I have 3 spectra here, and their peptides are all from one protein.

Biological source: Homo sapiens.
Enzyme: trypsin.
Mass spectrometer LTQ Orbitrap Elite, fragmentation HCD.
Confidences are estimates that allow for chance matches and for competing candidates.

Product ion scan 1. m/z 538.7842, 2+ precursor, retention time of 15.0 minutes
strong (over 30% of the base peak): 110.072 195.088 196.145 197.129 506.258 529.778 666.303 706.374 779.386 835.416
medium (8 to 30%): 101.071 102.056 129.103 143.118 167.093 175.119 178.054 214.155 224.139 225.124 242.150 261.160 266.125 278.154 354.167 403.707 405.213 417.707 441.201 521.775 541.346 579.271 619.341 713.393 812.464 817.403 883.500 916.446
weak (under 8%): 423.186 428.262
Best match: QLESITTER (almost certain, 99%)
Fragment assignments: 101.071 -> a1; 102.056 -> immonium E; 175.119 -> y1; 214.155 -> a2; 224.139 -> b2-H2O; 225.124 -> b2-NH3; 242.150 -> b2; 354.167 -> b3-NH3; 405.213 -> y3; 441.201 -> b4-NH3; 506.258 -> y4; 529.778 -> precursor-H2O^2; 619.341 -> y5; 706.374 -> y6; 817.403 -> y7-H2O; 835.416 -> y7

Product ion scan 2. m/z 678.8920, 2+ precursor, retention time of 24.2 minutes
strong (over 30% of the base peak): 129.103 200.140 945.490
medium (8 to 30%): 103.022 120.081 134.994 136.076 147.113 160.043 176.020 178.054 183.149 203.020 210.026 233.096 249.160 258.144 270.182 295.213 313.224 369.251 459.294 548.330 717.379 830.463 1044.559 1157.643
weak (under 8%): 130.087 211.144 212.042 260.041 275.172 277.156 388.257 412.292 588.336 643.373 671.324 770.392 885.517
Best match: AKLVDLEEALQK (almost certain, 99%)
Fragment assignments: 129.103 -> y1-H2O; 130.087 -> y1-NH3; 147.113 -> y1; 200.140 -> b2; 258.144 -> y2-NH3; 275.172 -> y2; 295.213 -> b3-H2O; 313.224 -> b3; 388.257 -> y3; 412.292 -> b4; 459.294 -> y4; 588.336 -> y5; 643.373 -> y11^2; 717.379 -> y6; 830.463 -> y7; 945.490 -> y8; 1044.559 -> y9; 1157.643 -> y10

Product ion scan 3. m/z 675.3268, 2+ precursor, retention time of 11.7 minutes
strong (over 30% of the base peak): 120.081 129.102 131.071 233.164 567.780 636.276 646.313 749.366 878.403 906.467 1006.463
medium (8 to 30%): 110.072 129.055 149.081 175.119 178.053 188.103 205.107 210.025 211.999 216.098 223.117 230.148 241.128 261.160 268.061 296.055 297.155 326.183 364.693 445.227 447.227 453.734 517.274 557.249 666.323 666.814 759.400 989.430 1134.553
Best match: NTKQEISEMNR (almost certain, 99%)
Fragment assignments: 175.119 -> y1; 188.103 -> a2; 216.098 -> b2; 326.183 -> b3-H2O; 567.780 -> y9^2; 636.276 -> y5; 666.323 -> precursor-H2O^2; 666.814 -> precursor-NH3^2; 749.366 -> y6; 878.403 -> y7; 989.430 -> y8-NH3; 1006.463 -> y8; 1134.553 -> y9

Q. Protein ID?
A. Keratin, type II cytoskeletal 75 (KRT75, O95678).

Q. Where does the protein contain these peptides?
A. QLESITTER (210-218), NTKQEISEMNR (362-372), AKLVDLEEALQK (411-422).

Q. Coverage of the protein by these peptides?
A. Coverage by residue: 32 of 551 (6%).